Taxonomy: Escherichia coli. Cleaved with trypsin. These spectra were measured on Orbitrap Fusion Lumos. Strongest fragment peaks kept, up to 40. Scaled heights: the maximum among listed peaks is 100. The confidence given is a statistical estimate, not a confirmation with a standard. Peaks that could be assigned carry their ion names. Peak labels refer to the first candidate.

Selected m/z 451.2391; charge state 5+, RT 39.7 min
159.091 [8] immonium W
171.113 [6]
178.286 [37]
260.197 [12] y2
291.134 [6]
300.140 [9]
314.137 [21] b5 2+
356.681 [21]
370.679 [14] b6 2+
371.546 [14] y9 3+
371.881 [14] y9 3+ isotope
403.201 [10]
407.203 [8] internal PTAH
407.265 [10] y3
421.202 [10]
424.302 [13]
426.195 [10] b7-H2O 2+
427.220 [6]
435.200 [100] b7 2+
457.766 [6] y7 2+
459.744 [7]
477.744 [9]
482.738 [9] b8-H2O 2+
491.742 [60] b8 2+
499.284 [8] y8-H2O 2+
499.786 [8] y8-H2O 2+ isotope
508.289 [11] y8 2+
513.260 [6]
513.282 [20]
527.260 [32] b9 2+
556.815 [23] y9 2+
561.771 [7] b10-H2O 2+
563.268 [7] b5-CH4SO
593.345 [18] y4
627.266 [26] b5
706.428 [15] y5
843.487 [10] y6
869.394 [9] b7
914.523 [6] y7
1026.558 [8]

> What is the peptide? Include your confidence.
- ERM[+15.9949]GHIELASPTAHIWFLK (99%)

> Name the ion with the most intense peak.
m/z 435.200: b7 2+, the first 7 residues (ERMGHIE), charge 2+.

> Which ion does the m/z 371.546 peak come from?
That peak, m/z 371.546, is y9 3+: the last 9 residues (PTAHIWFLK), charge 3+.

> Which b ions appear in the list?
b5, b6, b7, b8 and b9.